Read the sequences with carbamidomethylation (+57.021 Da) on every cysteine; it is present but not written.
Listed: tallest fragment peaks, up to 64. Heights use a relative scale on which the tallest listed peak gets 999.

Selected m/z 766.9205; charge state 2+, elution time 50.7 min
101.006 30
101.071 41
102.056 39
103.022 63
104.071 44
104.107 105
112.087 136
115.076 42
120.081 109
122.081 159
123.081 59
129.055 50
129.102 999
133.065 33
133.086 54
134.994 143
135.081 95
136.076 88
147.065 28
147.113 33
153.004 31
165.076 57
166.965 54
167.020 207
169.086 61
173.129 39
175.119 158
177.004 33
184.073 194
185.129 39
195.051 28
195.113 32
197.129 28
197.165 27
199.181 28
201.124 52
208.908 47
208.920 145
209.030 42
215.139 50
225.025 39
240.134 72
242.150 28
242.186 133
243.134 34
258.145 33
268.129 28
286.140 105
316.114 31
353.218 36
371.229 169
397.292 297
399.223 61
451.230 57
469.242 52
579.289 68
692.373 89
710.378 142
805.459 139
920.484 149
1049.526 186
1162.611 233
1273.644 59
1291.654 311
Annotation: 1291.65: y10; 1162.61: y9; 1049.53: y8; 371.23: b3; 175.12: y1; 920.48: y7; 710.38: y11++; 805.46: y6; 112.09: immonium R-NH3; 242.19: b2; 120.08: immonium F; 692.37: y5; 579.29: y4; 1273.64: y10-H2O; 451.23: y3; 101.07: immonium Q; 102.06: immonium E; 353.22: b3-H2O
Best match: IKELEDLLQFER
Confidence: 0.99
Modified residues: none; Chemical formula: C69H113N17O22; Theoretical neutral mass: 1531.8246 Da; Precursor mass error: +1.2 ppm; Intensity explained: 36%; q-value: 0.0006

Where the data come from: Sampled organism(s): Macrostomum lignano. The study identifies the proteins behind temporary adhesion in the flatworm Macrostomum lignano. Adhesive footprints from intact and tail-amputated worms, deglycosylated tail tissue, and lectin PNA pull-downs with blocked-lectin controls were analysed by LC-MS/MS after digestion with different proteases. Sample details: strain: DV1. Proteolysis was carried out with trypsin. Tandem mass spectra were obtained on Q Exactive by means of HCD fragmentation.